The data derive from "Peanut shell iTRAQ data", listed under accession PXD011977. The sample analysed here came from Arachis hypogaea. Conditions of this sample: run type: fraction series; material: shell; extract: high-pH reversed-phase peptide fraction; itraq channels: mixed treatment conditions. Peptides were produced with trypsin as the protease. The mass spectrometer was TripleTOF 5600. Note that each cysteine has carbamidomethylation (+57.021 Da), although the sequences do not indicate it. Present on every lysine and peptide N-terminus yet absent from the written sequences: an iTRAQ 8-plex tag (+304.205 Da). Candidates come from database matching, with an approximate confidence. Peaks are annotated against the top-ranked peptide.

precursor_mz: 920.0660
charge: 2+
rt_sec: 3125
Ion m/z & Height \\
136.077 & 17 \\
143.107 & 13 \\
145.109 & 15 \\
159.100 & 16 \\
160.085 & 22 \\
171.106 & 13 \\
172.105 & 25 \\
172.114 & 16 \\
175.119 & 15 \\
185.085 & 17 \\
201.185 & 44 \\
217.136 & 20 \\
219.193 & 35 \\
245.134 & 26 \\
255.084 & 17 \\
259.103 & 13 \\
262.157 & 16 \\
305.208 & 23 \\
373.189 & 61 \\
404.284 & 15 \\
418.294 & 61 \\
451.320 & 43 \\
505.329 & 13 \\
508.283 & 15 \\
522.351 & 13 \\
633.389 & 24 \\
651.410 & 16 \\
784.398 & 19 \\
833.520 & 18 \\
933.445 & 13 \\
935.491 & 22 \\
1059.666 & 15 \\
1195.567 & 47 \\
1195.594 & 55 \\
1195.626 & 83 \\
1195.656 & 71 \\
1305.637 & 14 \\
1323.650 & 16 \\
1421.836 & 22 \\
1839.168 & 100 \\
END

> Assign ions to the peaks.
y1 +K = 451.320, y2 +A = 522.351, y3 +E = 651.410, y11 = 1421.836, b1 +L = 418.294, b2 +S = 505.329, b4 +GA = 633.389, b6 +LS = 833.520, b8 +LI = 1059.666

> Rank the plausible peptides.
1. LSGALSLIEEAK - 99%

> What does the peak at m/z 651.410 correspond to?
At m/z 651.410 the ion is y3, which denotes the last 3 residues (EAK), charge 1+.

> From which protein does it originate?
Thylakoid lumenal 29 kDa protein, chloroplastic (Ahy_B07g086175, A0A444Y967), residues 159 to 170 (shared; other genes: 1).